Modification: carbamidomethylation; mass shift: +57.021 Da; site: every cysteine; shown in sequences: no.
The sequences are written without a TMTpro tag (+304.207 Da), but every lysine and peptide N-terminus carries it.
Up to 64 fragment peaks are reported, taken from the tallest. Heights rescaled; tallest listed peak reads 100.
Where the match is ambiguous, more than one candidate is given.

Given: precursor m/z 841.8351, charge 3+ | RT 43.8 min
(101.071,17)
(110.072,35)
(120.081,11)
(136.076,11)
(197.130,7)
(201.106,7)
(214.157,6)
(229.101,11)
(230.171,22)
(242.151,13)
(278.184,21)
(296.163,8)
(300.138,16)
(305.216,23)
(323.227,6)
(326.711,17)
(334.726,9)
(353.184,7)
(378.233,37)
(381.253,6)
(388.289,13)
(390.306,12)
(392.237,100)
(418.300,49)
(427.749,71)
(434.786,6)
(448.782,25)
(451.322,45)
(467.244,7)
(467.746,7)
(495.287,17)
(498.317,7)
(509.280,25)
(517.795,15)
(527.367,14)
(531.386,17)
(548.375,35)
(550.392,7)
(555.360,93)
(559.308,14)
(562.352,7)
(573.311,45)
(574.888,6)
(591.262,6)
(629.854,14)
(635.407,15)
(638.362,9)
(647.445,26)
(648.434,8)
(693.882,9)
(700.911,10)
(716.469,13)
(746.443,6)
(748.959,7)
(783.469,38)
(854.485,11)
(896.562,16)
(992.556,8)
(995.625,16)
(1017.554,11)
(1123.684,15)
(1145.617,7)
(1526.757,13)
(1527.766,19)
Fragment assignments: {"451.32": "y1", "548.38": "y2", "635.41": "y3", "700.91": "y10 2+", "418.30": "b1", "531.39": "b2", "334.73": "b3 2+", "783.47": "b4", "392.24": "b4 2+", "896.56": "b5", "448.78": "b5 2+", "995.63": "b6", "498.32": "b6 2+", "1123.68": "b7", "746.44": "y4-NH3", "390.31": "a1", "296.16": "int. PPT", "101.07": "imm(Q)", "110.07": "imm(H)", "305.22": "tag ion"}
Call: LLHDLVQPPTITQQSPK
Conf.: 0.99
PTMs: only the fixed ones; Molecular formula: C102[13C]14H193N25[15N]4O32; Error: +4.6 ppm; Share of listed intensity explained: 41%; Bond coverage: 10 of 16; Protein match: Isoform 5 of Neuronal cell adhesion molecule (Nrcam, Q810U4-5); Position in protein: 38-54; Organism: Mus musculus; Observed mass: 2522.483 Da; Residues the ladder does not order: P8-Q14

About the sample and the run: Source species: Mus musculus. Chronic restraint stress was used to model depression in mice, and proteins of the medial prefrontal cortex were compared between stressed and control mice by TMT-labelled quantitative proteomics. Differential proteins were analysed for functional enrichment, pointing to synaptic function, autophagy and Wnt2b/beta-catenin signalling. The sample: material: medial prefrontal cortex. The protease here was trypsin. Spectra were acquired on Orbitrap Fusion Lumos.